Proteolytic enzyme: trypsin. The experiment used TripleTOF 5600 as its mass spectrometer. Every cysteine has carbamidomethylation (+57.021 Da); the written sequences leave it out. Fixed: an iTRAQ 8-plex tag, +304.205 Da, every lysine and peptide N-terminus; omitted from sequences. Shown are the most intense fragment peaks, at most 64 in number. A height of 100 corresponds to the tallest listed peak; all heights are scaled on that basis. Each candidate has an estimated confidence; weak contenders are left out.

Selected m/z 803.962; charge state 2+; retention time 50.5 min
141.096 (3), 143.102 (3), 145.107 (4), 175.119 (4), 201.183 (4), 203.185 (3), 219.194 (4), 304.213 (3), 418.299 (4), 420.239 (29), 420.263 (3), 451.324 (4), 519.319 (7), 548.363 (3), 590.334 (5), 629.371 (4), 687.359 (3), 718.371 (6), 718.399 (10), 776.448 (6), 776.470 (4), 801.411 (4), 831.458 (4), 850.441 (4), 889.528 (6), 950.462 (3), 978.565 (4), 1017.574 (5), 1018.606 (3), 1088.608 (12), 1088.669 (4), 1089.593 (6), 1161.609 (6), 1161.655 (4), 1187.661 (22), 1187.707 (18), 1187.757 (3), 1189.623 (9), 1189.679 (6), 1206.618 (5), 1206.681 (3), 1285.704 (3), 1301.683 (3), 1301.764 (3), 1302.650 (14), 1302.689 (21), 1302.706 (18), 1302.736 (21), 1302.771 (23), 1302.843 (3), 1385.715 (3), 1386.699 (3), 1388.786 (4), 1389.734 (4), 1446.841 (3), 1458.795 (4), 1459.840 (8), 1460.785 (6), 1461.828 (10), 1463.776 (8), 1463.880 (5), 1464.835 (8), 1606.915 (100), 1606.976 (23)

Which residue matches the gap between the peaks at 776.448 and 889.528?
The match is leucine or isoleucine (L/I): gap 113.080, residue mass 113.084.

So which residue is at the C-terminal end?
It is arginine (R).

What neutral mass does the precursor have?
With 1.00728 as the proton mass, (m/z − 1.00728) × 2 = 1605.909 Da.

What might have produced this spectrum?
1. DVAQIFNNILR, probability 0.99

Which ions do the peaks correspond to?
175.119 = y1 | 629.371 = y5 | 776.448 = y6 | 889.528 = y7 | 1017.574 = y8 | 1088.608 = y9 | 1187.707 = y10 | 420.239 = b1 | 590.334 = b3 | 718.399 = b4 | 978.565 = b6 | 1206.618 = b8 | 1189.623 = b8-NH3 | 1302.706 = b9-NH3 | 1606.915 = prec

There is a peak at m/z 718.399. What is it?
The ion b4 gives the peak at m/z 718.399; it corresponds to the first 4 residues (DVAQ), charge 1+.

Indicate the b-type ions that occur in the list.
b1, b3, b4, b6 and b8.

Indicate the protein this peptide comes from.
Calcium binding protein 39 (CAB39, A0ABI7ZL62), residues 124 to 134.

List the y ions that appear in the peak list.
y1, y5, y6, y7, y8, y9 and y10.